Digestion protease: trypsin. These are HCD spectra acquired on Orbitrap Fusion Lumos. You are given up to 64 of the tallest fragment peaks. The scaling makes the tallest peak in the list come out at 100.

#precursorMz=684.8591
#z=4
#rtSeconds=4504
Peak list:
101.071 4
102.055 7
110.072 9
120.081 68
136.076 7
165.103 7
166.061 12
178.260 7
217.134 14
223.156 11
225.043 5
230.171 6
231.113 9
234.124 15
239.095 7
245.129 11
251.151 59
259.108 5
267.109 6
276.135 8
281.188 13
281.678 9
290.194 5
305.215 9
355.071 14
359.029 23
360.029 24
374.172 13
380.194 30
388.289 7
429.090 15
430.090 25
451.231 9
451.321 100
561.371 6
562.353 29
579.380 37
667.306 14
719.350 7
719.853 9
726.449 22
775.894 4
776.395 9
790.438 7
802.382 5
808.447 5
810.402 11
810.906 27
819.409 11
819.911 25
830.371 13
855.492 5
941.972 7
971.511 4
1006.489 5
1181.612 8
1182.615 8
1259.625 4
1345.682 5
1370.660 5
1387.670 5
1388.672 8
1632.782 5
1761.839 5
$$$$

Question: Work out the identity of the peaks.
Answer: 451.321 -> y1 | 579.380 -> y2 | 290.194 -> y2++ | 726.449 -> y3 | 855.492 -> y4 | 251.151 -> b2 | 380.194 -> b3 | 451.231 -> b4 | 667.306 -> b6 | 830.371 -> b7 | 719.350 -> b12++ | 775.894 -> b13++ | 819.409 -> b14++ | 561.371 -> y2-H2O | 562.353 -> y2-NH3 | 281.678 -> y2-NH3++ | 810.402 -> b14-H2O++ | 223.156 -> a2 | 217.134 -> internal PF-CO | 245.129 -> internal PF | 267.109 -> internal HE | 276.135 -> internal FQ | 374.172 -> internal PFE | 101.071 -> immonium Q | 102.055 -> immonium E | 110.072 -> immonium H | 120.081 -> immonium F | 136.076 -> immonium Y | 305.215 -> whole tag | 719.853 -> b12++ M+1

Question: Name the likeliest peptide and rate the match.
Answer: LHEATDYPWRPALSPFEFQK(tmtpro)
Confidence: 0.99